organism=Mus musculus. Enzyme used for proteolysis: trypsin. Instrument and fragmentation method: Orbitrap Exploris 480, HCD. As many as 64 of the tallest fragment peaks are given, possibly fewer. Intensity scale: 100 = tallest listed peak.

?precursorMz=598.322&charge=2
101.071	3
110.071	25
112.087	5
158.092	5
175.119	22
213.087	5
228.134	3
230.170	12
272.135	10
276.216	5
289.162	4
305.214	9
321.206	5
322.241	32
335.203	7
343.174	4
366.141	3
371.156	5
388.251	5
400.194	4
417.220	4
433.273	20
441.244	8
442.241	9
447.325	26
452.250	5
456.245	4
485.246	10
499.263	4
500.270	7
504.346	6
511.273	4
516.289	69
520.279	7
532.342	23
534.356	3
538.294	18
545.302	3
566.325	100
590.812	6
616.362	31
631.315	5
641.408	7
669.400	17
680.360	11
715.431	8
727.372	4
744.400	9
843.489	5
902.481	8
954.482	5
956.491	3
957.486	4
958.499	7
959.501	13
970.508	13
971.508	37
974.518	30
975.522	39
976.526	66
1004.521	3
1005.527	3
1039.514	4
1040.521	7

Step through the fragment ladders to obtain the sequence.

The 2+ precursor at m/z 598.322 corresponds to a neutral mass of 1194.629 Da.

y fragments, read from the C-terminus, starting with one water and one proton (19.018):
y1 175.119: +156.101 = R
y2 289.162: +114.043 = N
y3 417.220: +128.058 = Q
y4 516.289: +99.069 = V
y5 631.315: +115.026 = D
y6 744.400: +113.085 = L/I
What remains between the final y ion and the whole peptide (MH+)? 451.24 = M(+15.99) with the terminal +304.21

The b-ion series, read from the N-terminus, with a start of 1.007 (one proton):
b1 452.250: +451.243 = M(+15.99) with the terminal +304.21
b3 680.360: +228.110 = a gap consistent with D + L/I, or E + V, or M + P

The peptide [+304.2071]-M[+15.9949]IDVQNR is the match, with a theoretical mass of 1194.635 Da. The mass differences alone cannot distinguish L from I.

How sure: 99%
Annotation: 101.071 -> Q immonium, 112.087 -> R-NH3 immonium, 158.092 -> y1-NH3, 175.119 -> y1, 272.135 -> y2-NH3, 289.162 -> y2, 305.214 -> intact tag, 400.194 -> y3-NH3, 417.220 -> y3, 452.250 -> b1, 499.263 -> y4-NH3, 516.289 -> y4, 566.325 -> parent-CH4SO(2+), 616.362 -> b3-CH4SO, 631.315 -> y5, 680.360 -> b3, 715.431 -> b4-CH4SO, 727.372 -> y6-NH3, 744.400 -> y6, 843.489 -> b5-CH4SO